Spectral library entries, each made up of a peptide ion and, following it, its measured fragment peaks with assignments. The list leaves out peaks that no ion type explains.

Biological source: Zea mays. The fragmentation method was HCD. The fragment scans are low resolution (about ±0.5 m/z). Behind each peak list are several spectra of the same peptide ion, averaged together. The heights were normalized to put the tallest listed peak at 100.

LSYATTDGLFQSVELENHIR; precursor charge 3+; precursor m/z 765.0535
173.16 30 a2
288.26 16 y2
425.32 16 y3
668.47 44 y5
771.63 27 y13(2+)
781.55 48 y6
791.52 9 b8-H2O
879.72 25 y15(2+)
910.57 81 y7
911.62 39 y7+i
922.57 6 b9
1009.61 45 y8
1079.61 10 y9-NH3
1096.65 100 y9
1206.71 10 y10-H2O
1207.68 21 y10-NH3
1208.66 10 y10-NH3+i
1224.69 58 y10
1225.69 28 y10+i
1371.79 59 y11
Estimated probability: 0.99

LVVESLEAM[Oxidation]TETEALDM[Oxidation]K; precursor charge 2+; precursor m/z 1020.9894
213.14 100 b2
522.20 30 y4
593.27 35 y5
641.28 17 b6
722.28 14 y6
823.40 26 b8-H2O or y7
841.37 9 b8
952.36 14 y8
1053.41 29 y9
1054.41 19 y9+i
1200.46 26 y10
1201.44 17 y10+i
1271.50 39 y11
1272.50 31 y11+i
1319.52 8 b12
1400.56 24 y12
1401.52 19 y12+i
Estimated probability: 0.99